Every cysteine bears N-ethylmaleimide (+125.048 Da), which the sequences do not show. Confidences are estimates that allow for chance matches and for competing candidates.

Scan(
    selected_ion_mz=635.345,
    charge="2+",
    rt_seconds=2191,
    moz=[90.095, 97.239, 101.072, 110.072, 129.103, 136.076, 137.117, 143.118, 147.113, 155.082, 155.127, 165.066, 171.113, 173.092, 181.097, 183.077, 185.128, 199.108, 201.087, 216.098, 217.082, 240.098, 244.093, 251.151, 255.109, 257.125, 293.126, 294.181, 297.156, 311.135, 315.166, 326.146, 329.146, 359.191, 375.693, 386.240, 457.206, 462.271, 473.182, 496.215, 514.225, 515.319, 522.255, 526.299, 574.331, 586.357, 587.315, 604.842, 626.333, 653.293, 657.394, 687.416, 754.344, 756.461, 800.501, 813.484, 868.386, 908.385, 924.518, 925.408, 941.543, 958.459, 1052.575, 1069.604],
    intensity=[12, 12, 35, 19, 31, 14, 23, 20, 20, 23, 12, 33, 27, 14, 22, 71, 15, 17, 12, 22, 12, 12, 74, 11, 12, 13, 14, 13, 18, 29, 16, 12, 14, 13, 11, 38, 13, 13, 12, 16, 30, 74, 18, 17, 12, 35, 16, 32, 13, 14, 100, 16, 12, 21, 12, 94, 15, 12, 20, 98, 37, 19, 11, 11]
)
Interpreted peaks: 147.113: y1, 515.319: y5, 586.357: y6, 657.394: y7, 756.461: y8, 813.484: y9, 941.543: y10, 1069.604: y11, 201.087: b2, 329.146: b3, 457.206: b4, 514.225: b5, 129.103: y1-H2O, 924.518: y10-NH3, 462.271: y10-H2O(2+), 1052.575: y11-NH3, 526.299: y11-H2O(2+), 183.077: b2-H2O, 311.135: b3-H2O, 496.215: b5-H2O, 173.092: a2, 626.333: precursor-H2O(2+), 143.118: int VA-CO, 171.113: int VA, 216.098: int SQ, 257.125: int QQ, 101.072: Q immonium
First choice: (ac)-ASQQGVAAPATVK (85%)
Mods: acetylation on the N-terminus
Formula: C54H92N16O19
Bonds covered: 8 of 12
Observed mass: 1268.675 Da

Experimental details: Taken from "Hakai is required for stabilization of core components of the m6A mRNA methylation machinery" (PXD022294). Sample: Drosophila melanogaster. Sample conditions: strain: S2R+; material: cells; silac mix: Hakai knockdown (heavy) vs lacZ control knockdown (light), forward. Protease used: trypsin. Spectra were recorded on Q Exactive Plus using HCD fragmentation.